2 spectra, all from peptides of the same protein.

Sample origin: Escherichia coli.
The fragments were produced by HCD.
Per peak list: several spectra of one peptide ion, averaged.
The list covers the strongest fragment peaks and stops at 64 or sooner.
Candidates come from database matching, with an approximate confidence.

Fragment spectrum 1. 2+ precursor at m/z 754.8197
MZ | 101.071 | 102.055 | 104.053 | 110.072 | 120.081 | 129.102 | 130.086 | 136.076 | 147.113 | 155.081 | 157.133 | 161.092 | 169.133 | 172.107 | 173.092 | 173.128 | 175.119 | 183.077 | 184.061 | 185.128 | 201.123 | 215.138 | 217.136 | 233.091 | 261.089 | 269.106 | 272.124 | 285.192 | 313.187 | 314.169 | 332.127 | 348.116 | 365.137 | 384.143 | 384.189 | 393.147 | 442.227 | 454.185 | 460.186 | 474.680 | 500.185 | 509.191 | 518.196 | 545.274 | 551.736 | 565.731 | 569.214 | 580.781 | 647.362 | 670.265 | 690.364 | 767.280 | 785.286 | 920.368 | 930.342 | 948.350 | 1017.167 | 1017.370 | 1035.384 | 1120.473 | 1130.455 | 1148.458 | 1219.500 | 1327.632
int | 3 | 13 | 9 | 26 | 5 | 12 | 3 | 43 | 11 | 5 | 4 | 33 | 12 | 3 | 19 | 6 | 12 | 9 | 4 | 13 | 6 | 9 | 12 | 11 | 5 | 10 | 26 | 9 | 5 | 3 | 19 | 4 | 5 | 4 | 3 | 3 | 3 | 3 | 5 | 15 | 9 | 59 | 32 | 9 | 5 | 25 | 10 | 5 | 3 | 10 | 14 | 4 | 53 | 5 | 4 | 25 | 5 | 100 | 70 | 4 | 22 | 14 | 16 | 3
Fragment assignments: 161.092 (y2 +AA); 269.106 (b2 +HM); 454.185 (b4 +NA); 569.214 (b5 +D); 670.265 (b6 +T); 785.286 (b7 +D); 393.147 (b7++); 948.350 (b8 +Y); 474.680 (b8++); 1035.384 (b9 +S); 518.196 (b9++); 1148.458 (b10 +I); 1219.500 (b11 +A); 272.124 (y3-H2O); 365.137 (b3-H2O); 767.280 (b7-H2O); 384.143 (b7-H2O++); 930.342 (b8-H2O); 1017.370 (b9-H2O); 509.191 (b9-H2O++); 1130.455 (b10-H2O); 565.731 (b10-H2O++); 920.368 (a8); 1120.473 (a10); 157.133 (internal IA-CO); 173.128 (internal SI-CO); 185.128 (internal IA); 201.123 (internal SI); 314.169 (internal IAE); 102.055 (immonium E); 104.053 (immonium M); 110.072 (immonium H); 136.076 (immonium Y)
Call: HMNADTDYSIAEAA 99%

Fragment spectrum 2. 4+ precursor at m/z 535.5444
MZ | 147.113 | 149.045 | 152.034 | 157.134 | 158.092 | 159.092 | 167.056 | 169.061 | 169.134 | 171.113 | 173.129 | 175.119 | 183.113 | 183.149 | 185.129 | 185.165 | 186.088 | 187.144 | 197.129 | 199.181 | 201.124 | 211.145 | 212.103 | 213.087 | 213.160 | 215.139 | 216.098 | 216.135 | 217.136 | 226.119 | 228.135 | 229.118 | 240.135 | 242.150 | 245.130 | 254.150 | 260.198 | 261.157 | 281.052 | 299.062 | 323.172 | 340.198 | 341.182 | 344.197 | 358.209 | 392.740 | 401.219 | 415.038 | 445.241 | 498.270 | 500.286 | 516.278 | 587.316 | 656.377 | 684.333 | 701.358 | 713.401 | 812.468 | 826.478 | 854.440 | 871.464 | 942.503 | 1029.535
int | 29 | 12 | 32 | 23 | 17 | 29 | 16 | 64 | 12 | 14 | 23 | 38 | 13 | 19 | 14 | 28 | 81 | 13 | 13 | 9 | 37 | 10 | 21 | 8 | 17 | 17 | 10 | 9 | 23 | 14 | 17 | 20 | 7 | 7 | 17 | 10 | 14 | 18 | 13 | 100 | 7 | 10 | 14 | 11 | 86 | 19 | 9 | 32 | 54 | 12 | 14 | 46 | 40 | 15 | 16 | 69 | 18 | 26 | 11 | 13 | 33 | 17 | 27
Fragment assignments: 147.113 (y1 +K); 261.157 (y2 +N); 358.209 (y3 +P); 445.241 (y4 +S); 516.278 (y5 +A); 587.316 (y6 +A); 701.358 (y7 +N); 871.464 (y9 +GI); 942.503 (y10 +A); 1029.535 (y11 +S); 186.088 (b2 +GQ); 498.270 (b5 +PSK); 340.198 (y3-H2O); 341.182 (y3-NH3); 684.333 (y7-NH3); 854.440 (y9-NH3); 169.061 (b2-NH3); 158.092 (a2); 171.113 (internal GI); 173.129 (internal LS-CO); 183.113 (internal LS-H2O); 185.165 (internal VL-CO); 201.124 (internal LS); 212.103 (internal PN); 213.160 (internal VL); 216.098 (internal SAG); 216.135 (internal SK); 217.136 (internal PF-CO); 226.119 (internal QP); 228.135 (internal IN); 242.150 (internal AGI); 245.130 (internal PF); 344.197 (internal PFV); 401.219 (internal PFVG); 500.286 (internal PFVGV); 656.377 (internal PSKPFV)
Call: GQPSKPFVGVLSAGINAASPNK 99%

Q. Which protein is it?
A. Maltose/maltodextrin-binding periplasmic protein (malE, P0AEX9).

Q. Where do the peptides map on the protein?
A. HMNADTDYSIAEAA (229-242), GQPSKPFVGVLSAGINAASPNK (278-299).

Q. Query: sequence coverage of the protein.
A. Of 396 residues, they cover 36 (9%).